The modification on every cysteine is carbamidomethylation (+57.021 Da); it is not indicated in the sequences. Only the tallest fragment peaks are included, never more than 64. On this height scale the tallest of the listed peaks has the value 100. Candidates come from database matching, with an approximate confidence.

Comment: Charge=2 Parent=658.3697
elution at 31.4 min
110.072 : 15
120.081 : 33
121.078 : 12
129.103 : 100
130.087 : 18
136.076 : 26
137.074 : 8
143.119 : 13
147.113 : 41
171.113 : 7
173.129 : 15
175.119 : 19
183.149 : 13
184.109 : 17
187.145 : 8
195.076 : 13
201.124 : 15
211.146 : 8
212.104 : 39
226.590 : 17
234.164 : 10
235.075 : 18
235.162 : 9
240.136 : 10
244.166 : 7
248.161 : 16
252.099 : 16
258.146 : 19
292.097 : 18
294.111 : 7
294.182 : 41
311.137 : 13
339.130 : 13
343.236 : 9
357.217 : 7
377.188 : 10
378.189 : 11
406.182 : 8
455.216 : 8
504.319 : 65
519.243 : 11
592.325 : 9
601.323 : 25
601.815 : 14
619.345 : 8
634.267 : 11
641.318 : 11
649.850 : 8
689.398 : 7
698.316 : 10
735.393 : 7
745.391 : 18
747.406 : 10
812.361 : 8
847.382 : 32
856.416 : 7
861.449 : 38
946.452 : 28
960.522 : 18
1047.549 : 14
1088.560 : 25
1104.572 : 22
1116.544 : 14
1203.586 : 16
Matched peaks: 147.113 y1 +K, 248.161 y2 +T, 745.391 y6, 1088.560 y9 +TIE, 129.103 y1-H2O, 130.087 y1-NH3, 856.416 y7-H2O, 211.146 b2-NH3, 649.850 parent-NH3++
Leading candidate: KVTIEPWVDTK
Match confidence: high, 90%
Modified residues: none; Elemental formula: C61H98N14O18; Explained intensity: 21%; Protein's organism: Arabidopsis thaliana
Probable co-eluting peptide: NPGSVNQDPIFK/2 at m/z 658.34, with 212.104 b2, 294.182 y2, 504.319 y4, 619.345 y5, 747.406 y6, 861.449 y7, 1047.549 y9, 1104.572 y10

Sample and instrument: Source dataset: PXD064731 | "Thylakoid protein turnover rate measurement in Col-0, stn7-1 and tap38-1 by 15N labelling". The sample analysed here came from Arabidopsis thaliana. Sample details: strain: Col-0; genotype: wild type; treatment: 15N metabolic labelling. Peptides were generated by digestion with trypsin. For these measurements the instrument was Orbitrap Exploris 240 and fragmentation was done by HCD.